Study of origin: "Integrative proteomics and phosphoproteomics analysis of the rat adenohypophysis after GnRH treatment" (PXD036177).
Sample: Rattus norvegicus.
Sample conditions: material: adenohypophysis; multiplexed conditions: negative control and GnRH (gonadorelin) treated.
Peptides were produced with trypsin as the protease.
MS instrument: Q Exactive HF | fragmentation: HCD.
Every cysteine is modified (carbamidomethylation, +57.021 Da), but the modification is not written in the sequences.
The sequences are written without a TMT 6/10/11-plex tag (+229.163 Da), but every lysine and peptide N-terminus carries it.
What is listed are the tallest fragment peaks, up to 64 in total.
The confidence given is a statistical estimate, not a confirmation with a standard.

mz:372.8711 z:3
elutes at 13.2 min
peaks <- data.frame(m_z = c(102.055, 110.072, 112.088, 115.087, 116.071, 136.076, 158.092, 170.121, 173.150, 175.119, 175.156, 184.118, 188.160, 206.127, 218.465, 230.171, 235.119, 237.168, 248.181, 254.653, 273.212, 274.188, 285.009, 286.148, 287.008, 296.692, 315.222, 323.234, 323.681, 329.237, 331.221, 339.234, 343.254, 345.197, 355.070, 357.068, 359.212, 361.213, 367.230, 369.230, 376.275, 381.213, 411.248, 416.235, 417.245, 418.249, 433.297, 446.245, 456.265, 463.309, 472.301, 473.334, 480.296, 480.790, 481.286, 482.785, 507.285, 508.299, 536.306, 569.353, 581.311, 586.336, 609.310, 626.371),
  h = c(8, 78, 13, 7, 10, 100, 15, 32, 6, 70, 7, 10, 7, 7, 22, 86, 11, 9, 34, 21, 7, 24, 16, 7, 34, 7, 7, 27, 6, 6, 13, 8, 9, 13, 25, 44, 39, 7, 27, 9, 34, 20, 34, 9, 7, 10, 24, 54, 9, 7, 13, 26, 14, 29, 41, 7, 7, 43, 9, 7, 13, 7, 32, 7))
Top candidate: ESYPHVR (98%)
PTMs: only the fixed ones; Chemical formula: C47[13C]4H78N13[15N]O14; Calculated monoisotopic mass: 1115.5926 Da; Mass error: -1.1 ppm; Neutral mass: 1115.591 Da
Interpreted peaks: imm. Y = 136.08; whole tag = 230.17; imm. H = 110.07; y1 = 175.12; b2 = 446.25; y4 = 508.30; b1 = 359.21; y3 = 411.25; b3 = 609.31; y2 = 274.19; y4++ = 254.65; y1-NH3 = 158.09; imm. R-NH3 = 112.09; a3 = 581.31; a1 = 331.22; internal PH = 235.12; a2 = 418.25; imm. E = 102.06; y3++ = 206.13